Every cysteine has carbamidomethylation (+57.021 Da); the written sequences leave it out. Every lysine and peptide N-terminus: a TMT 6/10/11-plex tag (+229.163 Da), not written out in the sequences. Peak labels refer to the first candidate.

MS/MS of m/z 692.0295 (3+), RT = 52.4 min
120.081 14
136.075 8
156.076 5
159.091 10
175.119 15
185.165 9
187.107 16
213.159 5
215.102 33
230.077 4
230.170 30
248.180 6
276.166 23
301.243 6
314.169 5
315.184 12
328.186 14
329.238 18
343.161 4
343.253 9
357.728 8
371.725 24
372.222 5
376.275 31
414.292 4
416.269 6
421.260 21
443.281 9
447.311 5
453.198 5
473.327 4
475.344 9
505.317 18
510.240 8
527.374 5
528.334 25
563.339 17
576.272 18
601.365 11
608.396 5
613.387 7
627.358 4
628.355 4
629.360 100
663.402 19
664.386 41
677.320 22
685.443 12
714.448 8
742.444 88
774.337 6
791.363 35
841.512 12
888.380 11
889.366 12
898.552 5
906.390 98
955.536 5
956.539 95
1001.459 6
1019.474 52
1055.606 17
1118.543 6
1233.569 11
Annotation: 175.119 (y(1)); 276.166 (y(2)); 576.272 (y(5)); 677.320 (y(6)); 791.363 (y(7)); 906.390 (y(8)); 1019.474 (y(9)); 510.240 (y(9)++); 1118.543 (y(10)); 1233.569 (y(11)); 329.238 (b(1)); 443.281 (b(3)); 629.360 (b(4)); 742.444 (b(5)); 841.512 (b(6)); 956.539 (b(7)); 1055.606 (b(8)); 774.337 (y(7)-NH3); 888.380 (y(8)-H2O); 889.366 (y(8)-NH3); 1001.459 (y(9)-H2O); 301.243 (a(1)); 601.365 (a(4)); 714.448 (a(5)); 185.165 (internal-IV-CO); 187.107 (internal-VD-CO); 213.159 (internal-IV); 215.102 (internal-VD); 230.077 (internal-N(deam)N); 314.169 (internal-VDV); 328.186 (internal-IVD); 343.161 (internal-LN(deam)N); 159.091 (immonium W); 230.170 (cleaved tag)
Top candidate: VGGWIVDVLN(deam)NTGNETR 98%
Theoretical neutral mass: 2073.0694 Da
Precursor mass error: -1.3 ppm
Matched intensity: 70%
Bond coverage: 13 of 16
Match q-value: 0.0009
From protein: Serine hydroxymethyltransferase (glyA, A0ABX6NE86)
Location: 376-392
Organism: Oceanidesulfovibrio marinus
Measured neutral mass: 2073.067 Da

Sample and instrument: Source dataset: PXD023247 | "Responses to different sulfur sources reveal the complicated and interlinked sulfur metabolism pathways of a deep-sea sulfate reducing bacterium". Sample source (organism): Oceanidesulfovibrio marinus. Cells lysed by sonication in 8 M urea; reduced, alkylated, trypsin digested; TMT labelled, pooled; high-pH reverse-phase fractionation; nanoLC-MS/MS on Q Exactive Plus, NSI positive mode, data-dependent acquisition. Recorded for this sample: run type: fraction series; strain: CS1; material: cells. Protein cleavage by trypsin. Data were collected with HCD fragmentation on Q Exactive Plus.